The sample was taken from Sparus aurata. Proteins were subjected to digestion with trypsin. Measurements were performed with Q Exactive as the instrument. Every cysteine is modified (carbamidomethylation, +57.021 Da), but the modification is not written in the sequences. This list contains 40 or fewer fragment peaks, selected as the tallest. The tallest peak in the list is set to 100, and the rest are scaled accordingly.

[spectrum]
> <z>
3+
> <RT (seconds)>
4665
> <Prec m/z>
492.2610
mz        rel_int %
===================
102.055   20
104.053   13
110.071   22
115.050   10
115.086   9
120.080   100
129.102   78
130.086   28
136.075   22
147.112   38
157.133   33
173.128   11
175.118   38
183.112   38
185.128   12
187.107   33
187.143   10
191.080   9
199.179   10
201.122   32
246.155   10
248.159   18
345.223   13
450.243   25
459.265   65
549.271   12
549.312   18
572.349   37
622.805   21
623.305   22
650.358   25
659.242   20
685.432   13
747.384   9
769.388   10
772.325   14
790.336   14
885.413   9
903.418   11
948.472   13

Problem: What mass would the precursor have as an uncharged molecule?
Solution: 1473.761 Da [(m/z − 1.00728) × 3].

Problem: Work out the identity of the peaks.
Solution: y1 +R 175.118, y2 +A 246.155, y3 +V 345.223, y4 +N 459.265, y5 +I 572.349, y6 +L 685.432, b6 790.336, b7 +L 903.418, b5-H2O 659.242, b6-H2O 772.325, b7-H2O 885.413, a1 102.055, imm. M 104.053

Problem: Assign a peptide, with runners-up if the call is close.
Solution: {"EM[Oxidation]DREILINVAR": "almost certain, 99%"}

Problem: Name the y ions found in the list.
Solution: y1, y2, y3, y4, y5 and y6.